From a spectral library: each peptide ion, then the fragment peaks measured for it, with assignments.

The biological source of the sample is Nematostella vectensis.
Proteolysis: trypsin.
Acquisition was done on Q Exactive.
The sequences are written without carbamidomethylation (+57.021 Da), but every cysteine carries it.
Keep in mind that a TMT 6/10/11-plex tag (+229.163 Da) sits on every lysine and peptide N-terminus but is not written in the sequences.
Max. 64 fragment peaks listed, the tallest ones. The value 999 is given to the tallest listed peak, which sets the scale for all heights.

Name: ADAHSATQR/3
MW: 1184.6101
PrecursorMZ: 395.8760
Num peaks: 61
101.07 20 imm Q
110.07 999 imm H
112.09 25 imm R-NH3
115.09 12
116.07 20
136.09 15
158.09 29 y1-NH3
166.06 19
175.12 145 y1
181.11 38 AH-CO internal
192.08 27
209.10 85 AH internal
212.10 10 TQ-H2O internal
225.10 14 HS internal
230.11 34 TQ internal
230.17 32 whole tag
242.11 10
245.93 15
248.18 19
268.14 17
273.21 15 a1
278.12 10 AHS-H2O internal
286.15 43 y2-NH3
296.13 11 AHS internal
301.21 41 b1
318.23 13
344.25 36
370.17 17
387.20 29 y3-NH3
404.22 72 y3
415.23 19
416.23 557 b2
457.25 14 y4-H2O
458.23 10 y4-NH3
459.27 85 a3
475.26 132 y4
486.27 10
487.27 370 b3
518.27 12
544.28 39 y5-H2O
562.29 373 y5
572.28 31
578.32 16
596.33 148 a4
605.34 23
624.33 85 b4
665.35 21
681.34 65 y6-H2O
693.35 48 b5-H2O
699.35 55 y6
711.36 45 b5
735.35 11
736.39 34
752.38 41 y7-H2O
764.39 21 b6-H2O
770.39 14 y7
782.40 11 b6
847.42 14
865.43 15 b7-H2O
1149.59 15
1167.60 80
Match confidence: 99%

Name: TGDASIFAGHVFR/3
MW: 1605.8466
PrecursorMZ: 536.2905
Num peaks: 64
103.05 20
110.07 310 imm H
112.09 37 imm R-NH3
116.07 23
120.08 999 imm F
158.09 42 y1-NH3
167.09 50 GH-CO internal
173.13 28
175.12 373 y1
176.16 30
178.06 22
191.12 66 FA-CO internal
195.09 137 GH internal
209.14 36 HV-CO internal
219.11 31 FA internal
230.17 143 whole tag
233.16 19
237.13 43 HV internal
266.12 122 AGH internal
299.06 19
305.16 29 y2-NH3
322.19 114 y2
331.22 26 b1
337.20 25
344.21 32
365.19 59 AGHV internal
368.23 37
376.27 25
385.20 34
388.24 25 b2
413.19 50 FAGH internal
421.25 155 y3
484.27 40
491.28 43
503.26 358 b3
512.26 75
531.28 23
546.31 26 a4
558.31 235 y4
574.30 311 b4
580.30 19
581.37 24
587.30 82
598.31 30 y5-NH3
615.33 465 y5
633.34 156 a5
643.32 341 b5-H2O
659.41 19
660.33 34
661.33 808 b5
669.34 32 y6-NH3
686.37 482 y6
724.39 26
746.42 121 a6
756.41 57 b6-H2O
774.42 236 b6
816.41 27 y7-NH3
833.44 461 y7
847.52 28
914.52 53
921.48 32 b7
946.52 30 y8
1049.54 25 b9
1448.77 93
Match confidence: 99%

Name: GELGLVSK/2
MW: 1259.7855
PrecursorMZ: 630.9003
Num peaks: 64
100.10 19
110.07 44
120.08 16
136.08 16
158.14 35
175.12 26
176.16 86
188.16 73
219.15 11
229.17 18
230.17 609 whole tag
248.18 27
259.20 30 a1
287.19 91 b1
305.18 12
306.18 25
313.24 12
359.21 25
376.27 185 y1
388.24 120 a2
400.21 12
405.25 11
416.23 375 b2
445.30 12 y2-H2O
447.31 20
463.31 360 y2
501.32 81 a3
529.32 173 b3
542.30 12
552.33 16
560.40 11
562.37 206 y3
575.35 22
586.34 245 b4
621.89 94 precursor-H2O 2+
641.36 12
671.43 133 a5
675.46 70 y4
688.43 18
699.42 338 b5
701.40 20
732.48 254 y5
770.49 39 a6
789.50 11
798.49 262 b6
814.48 14
845.56 174 y6
857.53 11 a7
866.98 13
867.51 14 b7-H2O
874.50 13
885.52 95 b7
903.53 81
946.53 28
974.60 48 y7
1031.63 127
1067.63 10
1073.64 17
1084.65 17
1085.64 88
1102.66 377
1103.66 999
1214.78 13
1230.78 20
Match confidence: 99%

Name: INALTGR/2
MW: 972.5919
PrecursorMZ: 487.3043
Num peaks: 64
100.05 57
110.07 172
112.09 139 imm R-NH3
113.07 30
115.09 74
116.07 68
136.08 40
157.11 35 y1-H2O
158.09 258 y1-NH3
172.11 39
175.12 449 y1
176.16 167
183.11 48
186.09 31
188.16 102
198.09 30
201.12 83
215.11 159 y2-NH3
230.17 999 whole tag
232.14 42 y2
248.18 102
280.17 35
299.17 66 NAL internal
301.24 117
315.26 134 a1
316.16 113 y3-NH3
329.24 109
333.19 48 y3
343.25 183 b1
345.20 41
362.73 41
367.23 116
371.73 38
374.22 72
376.27 166
386.26 32
388.24 66
416.30 33
446.27 36 y4
449.90 49
457.30 158 b2
459.31 52
465.29 135
480.31 51
500.34 98 a3
517.31 62 y5
528.33 457 b3
589.33 45
613.42 62 a4
614.32 53 y6-NH3
631.35 256 y6
641.42 289 b4
658.34 41
724.37 36
742.46 122 b5
744.43 150
745.41 79
798.44 98
799.48 44 b6
815.47 640
817.49 73
937.53 61
937.58 65
955.59 48
Match confidence: 99%

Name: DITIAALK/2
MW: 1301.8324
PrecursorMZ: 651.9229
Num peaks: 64
110.07 66
120.08 86
133.04 29
136.08 37
158.14 63
175.12 108
176.16 161
188.16 121
219.15 43
230.17 853 whole tag
247.20 26
248.18 75
273.21 138
286.17 26 TIA internal
315.26 28
332.23 32
343.25 40
345.20 928 b1
357.21 27 TIAA internal
376.27 631 y1
403.27 28
430.28 240 a2
456.34 34
458.28 376 b2
474.30 41
489.36 370 y2
515.30 86
515.34 35
531.33 55 a3
541.32 113 b3-H2O
559.33 646 b3
560.39 420 y3
573.36 28
587.39 30
628.38 48
629.91 100
631.43 657 y4
642.92 101 precursor-H2O 2+
644.41 128 a4
654.40 115 b4-H2O
672.41 413 b4
686.42 39
715.45 33 a5
743.45 544 b5
744.51 285 y5
783.47 65
801.52 39
814.48 545 b6
845.56 411 y6
898.04 33
927.57 218 b7
931.60 60
945.58 42
958.59 50
958.65 215 y7
994.61 38
1055.65 38
1073.67 131
1101.69 26
1127.69 76
1141.74 67
1144.71 309
1145.71 999
1169.73 86
Match confidence: 99%